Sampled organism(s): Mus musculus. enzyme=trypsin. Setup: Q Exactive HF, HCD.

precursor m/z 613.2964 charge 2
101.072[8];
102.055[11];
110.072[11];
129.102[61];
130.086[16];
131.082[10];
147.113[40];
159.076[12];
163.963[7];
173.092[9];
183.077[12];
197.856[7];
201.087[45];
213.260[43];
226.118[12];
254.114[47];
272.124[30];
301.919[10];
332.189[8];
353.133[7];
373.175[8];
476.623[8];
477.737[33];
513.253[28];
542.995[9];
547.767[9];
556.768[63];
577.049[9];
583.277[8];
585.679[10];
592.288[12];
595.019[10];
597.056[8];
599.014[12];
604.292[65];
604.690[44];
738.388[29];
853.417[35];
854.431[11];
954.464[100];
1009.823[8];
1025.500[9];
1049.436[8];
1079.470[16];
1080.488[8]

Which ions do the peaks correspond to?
{"147.11": "y1 +K", "332.19": "y3 +GQ", "738.39": "y6 +SRY", "853.42": "y7 +D", "954.46": "y8 +T", "477.74": "y8++", "1025.50": "y9 +A", "513.25": "y9++", "556.77": "y10++ +S", "201.09": "b2 +(ac)-AS", "272.12": "b3 +A", "373.18": "b4 +T", "1079.47": "b10", "129.10": "y1-H2O", "130.09": "y1-NH3", "547.77": "y10-H2O++", "183.08": "b2-H2O", "254.11": "b3-H2O", "173.09": "a2", "604.29": "precursor-H2O++", "131.08": "SA-CO internal", "159.08": "SA internal", "101.07": "imm Q"}

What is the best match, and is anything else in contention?
(ac)-ASATDSRYGQK
P(correct): 0.99
Also possible: -

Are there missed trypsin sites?
Missed cleavage count: 1; located after R7.